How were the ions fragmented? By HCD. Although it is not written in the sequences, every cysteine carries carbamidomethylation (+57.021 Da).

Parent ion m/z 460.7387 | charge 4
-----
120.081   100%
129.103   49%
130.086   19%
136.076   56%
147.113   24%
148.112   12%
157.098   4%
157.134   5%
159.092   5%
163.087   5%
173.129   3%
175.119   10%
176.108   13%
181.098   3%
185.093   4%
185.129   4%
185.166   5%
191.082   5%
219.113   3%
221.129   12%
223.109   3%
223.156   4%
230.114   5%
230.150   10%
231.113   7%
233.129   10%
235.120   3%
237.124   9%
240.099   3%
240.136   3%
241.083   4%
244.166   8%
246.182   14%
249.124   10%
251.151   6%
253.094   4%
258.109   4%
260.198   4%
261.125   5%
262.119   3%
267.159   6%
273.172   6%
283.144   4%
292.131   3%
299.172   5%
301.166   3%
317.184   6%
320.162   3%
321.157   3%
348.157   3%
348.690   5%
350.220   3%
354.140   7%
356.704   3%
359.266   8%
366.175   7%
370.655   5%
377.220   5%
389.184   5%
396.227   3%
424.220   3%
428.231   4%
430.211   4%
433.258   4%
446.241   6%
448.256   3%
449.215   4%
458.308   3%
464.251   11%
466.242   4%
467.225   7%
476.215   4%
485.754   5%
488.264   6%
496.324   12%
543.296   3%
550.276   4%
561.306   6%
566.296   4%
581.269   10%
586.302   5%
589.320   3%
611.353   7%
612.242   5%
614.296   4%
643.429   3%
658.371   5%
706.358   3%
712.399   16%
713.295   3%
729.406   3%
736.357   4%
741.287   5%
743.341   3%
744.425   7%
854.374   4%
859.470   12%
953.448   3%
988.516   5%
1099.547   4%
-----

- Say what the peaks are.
  y1 = 147.113; y2 = 246.182; y3 = 359.266; y4 = 496.324; y5 = 611.353; y6 = 712.399; y6++ = 356.704; y7 = 859.470; y8 = 988.516; b2 = 249.124; b3 = 377.220; b4 = 464.251; b5 = 561.306; y1-H2O = 129.103; y1-NH3 = 130.086; y8-H2O++ = 485.754; y9-NH3 = 1099.547; y9-NH3++ = 550.276; b2-H2O = 231.113; b4-H2O = 446.241; b5-H2O = 543.296; b6-H2O = 706.358; a2 = 221.129; internal SP-CO = 157.098; internal SP = 185.093; internal HL-CO = 223.156; internal QE-CO = 230.114; internal TK = 230.150; internal PY-CO = 233.129; internal QE-H2O = 240.099; internal HL = 251.151; internal DH = 253.094; internal QE = 258.109; internal PY = 261.125; internal YQ = 292.131; internal TKS-H2O = 299.172; internal TKS = 317.184; internal SPY = 348.157; internal HLV = 350.220; internal TDH = 354.140; internal PYQ = 389.184; internal TDHL = 467.225; internal SPYQ = 476.215; imm(F) = 120.081; imm(Y) = 136.076

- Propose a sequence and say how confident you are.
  {"FTKSPYQEFTDHLVK": "99%"}

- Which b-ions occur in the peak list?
  b2, b3, b4 and b5.

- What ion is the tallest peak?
  The signal at m/z 120.081 is annotated imm(F): the immonium ion of phenylalanine.

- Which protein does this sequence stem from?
  Small ribosomal subunit protein uS5 (RPS2, P15880), residues 261 to 275.